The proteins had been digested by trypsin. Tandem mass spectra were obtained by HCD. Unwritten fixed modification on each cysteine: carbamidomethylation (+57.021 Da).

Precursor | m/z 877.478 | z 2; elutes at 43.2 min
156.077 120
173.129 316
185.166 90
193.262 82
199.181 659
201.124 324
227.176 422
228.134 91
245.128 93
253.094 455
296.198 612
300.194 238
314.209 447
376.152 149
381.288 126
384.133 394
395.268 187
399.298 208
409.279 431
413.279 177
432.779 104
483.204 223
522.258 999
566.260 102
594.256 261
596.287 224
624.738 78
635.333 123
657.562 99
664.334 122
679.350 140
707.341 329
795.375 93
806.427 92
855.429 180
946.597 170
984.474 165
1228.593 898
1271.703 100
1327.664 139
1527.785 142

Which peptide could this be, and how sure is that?
  LISIVPFEGYLPYDK, firm

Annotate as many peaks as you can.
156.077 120 unassigned
173.129 316 int IS-CO
185.166 90 unassigned
193.262 82 unassigned
199.181 659 a2
201.124 324 int IS
227.176 422 b2
228.134 91 unassigned
245.128 93 int PF
253.094 455 unassigned
296.198 612 b3-H2O
300.194 238 int SIV
314.209 447 b3
376.152 149 int PYD
381.288 126 unassigned
384.133 394 unassigned
395.268 187 unassigned
399.298 208 unassigned
409.279 431 b4-H2O
413.279 177 int ISIV
432.779 104 unassigned
483.204 223 unassigned
522.258 999 y4
566.260 102 unassigned
594.256 261 int PFEGY
596.287 224 unassigned
624.738 78 unassigned
635.333 123 unassigned
657.562 99 unassigned
664.334 122 y11²⁺
679.350 140 unassigned
707.341 329 int PFEGYL
795.375 93 unassigned
806.427 92 unassigned
855.429 180 y7
946.597 170 unassigned
984.474 165 y8
1228.593 898 y10
1271.703 100 unassigned
1327.664 139 y11
1527.785 142 y13